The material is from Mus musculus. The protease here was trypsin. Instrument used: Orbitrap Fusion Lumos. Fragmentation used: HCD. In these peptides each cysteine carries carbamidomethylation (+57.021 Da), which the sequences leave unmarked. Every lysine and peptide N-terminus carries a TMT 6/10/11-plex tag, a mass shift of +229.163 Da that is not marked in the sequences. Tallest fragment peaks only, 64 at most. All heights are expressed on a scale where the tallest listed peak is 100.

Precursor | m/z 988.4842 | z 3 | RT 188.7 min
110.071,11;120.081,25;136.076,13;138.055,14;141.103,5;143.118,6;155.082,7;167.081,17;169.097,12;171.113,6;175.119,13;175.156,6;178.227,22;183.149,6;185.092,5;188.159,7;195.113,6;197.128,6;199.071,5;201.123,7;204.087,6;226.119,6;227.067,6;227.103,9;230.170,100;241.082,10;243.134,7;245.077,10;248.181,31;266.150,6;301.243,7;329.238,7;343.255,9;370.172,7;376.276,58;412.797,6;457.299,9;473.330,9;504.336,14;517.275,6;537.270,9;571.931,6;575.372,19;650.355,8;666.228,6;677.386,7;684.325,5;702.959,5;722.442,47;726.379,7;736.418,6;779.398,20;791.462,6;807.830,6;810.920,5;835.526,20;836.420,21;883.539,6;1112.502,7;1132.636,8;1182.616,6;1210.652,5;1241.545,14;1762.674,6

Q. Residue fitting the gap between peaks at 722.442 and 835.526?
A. For a gap of 113.084, the match is leucine or isoleucine (L/I), with residue mass 113.084.

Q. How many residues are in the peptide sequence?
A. 22 residues.

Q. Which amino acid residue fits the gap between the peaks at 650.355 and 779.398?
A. The step is 129.043; glutamate (E) has residue mass 129.043 and matches it.

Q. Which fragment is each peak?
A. 376.276 -> y1 +K; 504.336 -> y2 +Q; 575.372 -> y3 +A; 722.442 -> y4 +F; 835.526 -> y5 +I; 537.270 -> b2 +FC; 650.355 -> b3 +L; 779.398 -> b4 +E; 836.420 -> b5 +G; 1112.502 -> b7 +M[Oxidation]E; 1241.545 -> b8 +E; 120.081 -> F immonium; 230.170 -> tag ion

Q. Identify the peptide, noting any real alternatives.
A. FCLEGM[Oxidation]EESGSEGLDELIFAQK
How sure: secure

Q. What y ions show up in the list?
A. y1, y2, y3, y4 and y5.

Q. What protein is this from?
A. Cytosolic non-specific dipeptidase (Cndp2, Q9D1A2), residues 160 to 181.

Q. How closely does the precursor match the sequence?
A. The expected m/z is 988.4855, making the error -1.3 ppm.